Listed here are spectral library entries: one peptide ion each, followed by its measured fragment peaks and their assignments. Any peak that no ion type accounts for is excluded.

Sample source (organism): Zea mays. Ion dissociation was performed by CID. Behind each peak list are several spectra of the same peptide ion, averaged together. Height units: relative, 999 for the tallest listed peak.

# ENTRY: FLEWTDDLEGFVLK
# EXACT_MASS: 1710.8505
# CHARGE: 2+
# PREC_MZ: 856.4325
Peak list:
1136.569 999 <y10>
390.195 878 <b3>
1035.520 699 <y9>
563.346 485 <y5>
261.154 460 <b2>
692.387 446 <y6>
1322.644 430 <y11>
233.160 383 <a2>
576.273 338 <b4>
920.498 306 <y8>
805.472 295 <y7>
548.278 261 <a4>
847.417 207 <prec-H2O(2+)>
677.319 202 <b5>
1451.689 200 <y12>
661.826 182 <y11(2+)>
726.848 178 <y12(2+) 13C>
726.346 168 <y12(2+)>
506.326 146 <y4>
359.259 141 <y3>
260.192 129 <y2>
782.888 120 <y13(2+)>
717.338 116 <y12-H2O(2+)>
792.347 111 <b6>
288.129 109 <WT internal>
316.124 100 <EW internal>
568.786 98 <y10(2+)>
298.111 96 <EW-H2O internal>
653.308 95 <y11-NH3(2+)>
659.308 92 <b5-H2O>
907.369 77 <b7>
1002.437 65 <b8-H2O>
653.820 64 <y11-NH3(2+) 13C>
Posterior probability: 99%